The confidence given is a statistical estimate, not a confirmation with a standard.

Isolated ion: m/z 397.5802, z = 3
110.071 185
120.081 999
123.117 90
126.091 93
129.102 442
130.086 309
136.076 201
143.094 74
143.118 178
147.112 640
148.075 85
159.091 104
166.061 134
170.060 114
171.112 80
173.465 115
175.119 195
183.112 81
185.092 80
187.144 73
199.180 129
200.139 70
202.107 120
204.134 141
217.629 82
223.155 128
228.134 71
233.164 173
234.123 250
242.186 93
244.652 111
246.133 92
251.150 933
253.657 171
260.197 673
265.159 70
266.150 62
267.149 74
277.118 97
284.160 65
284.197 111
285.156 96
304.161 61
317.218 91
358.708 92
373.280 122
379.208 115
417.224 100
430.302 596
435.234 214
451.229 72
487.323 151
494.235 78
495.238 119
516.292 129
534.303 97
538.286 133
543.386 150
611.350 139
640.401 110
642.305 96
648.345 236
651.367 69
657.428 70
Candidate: LHPSVNLGIIK, probability 0.50; or LHPSVNIGIIK, probability 0.50
Mass alone cannot separate the I and L versions.
Observed mass: 1189.719 Da
Assigned peaks (first sequence): {"y1": 147.11, "y2": 260.20, "y3": 373.28, "y3(2+)": 187.14, "y4": 430.30, "y5": 543.39, "y6": 657.43, "b2": 251.15, "b4": 435.23, "b5": 534.30, "b6": 648.35, "y1-18": 129.10, "y1-17": 130.09, "y2-18": 242.19, "y6-17": 640.40, "b4-18": 417.22, "b5-18": 516.29, "a2": 223.16, "internal-LG-28": 143.12, "internal-LG": 171.11, "internal-PS": 185.09, "internal-NL-28": 200.14, "internal-NL": 228.13, "internal-PSV-18": 266.15, "internal-PSV": 284.16, "internal-LGI": 284.20, "internal-NLG": 285.16, "immonium H": 110.07}

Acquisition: Digestion was done with trypsin. The spectra come from Orbitrap Fusion, and fragmentation was by HCD.